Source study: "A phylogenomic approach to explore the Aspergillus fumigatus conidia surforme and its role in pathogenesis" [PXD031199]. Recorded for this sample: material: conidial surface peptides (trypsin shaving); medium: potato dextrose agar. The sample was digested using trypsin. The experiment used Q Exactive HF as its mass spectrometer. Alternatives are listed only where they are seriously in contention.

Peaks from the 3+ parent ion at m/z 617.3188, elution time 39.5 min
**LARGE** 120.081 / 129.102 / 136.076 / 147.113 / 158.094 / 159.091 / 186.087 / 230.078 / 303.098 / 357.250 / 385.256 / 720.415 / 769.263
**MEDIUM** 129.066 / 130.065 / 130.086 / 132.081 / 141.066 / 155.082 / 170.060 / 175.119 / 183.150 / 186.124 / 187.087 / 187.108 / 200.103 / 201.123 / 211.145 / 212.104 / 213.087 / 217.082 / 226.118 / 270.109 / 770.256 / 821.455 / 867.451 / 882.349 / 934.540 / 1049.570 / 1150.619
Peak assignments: 720.42: y6, 385.26: y3, 186.09: b2, 158.09: a2, 821.46: y7, 175.12: y1, 1150.62: y10, 1049.57: y9, 934.54: y8, 270.11: b3-NH3
Assignment: NATDVAQTDLTPTHPIR 99%
Chemical formula: C78H128N24O28 | Theoretical neutral mass: 1848.9330 Da | Intensity explained: 25% | Bond coverage: 8 of 16 | Neutral mass: 1848.935 Da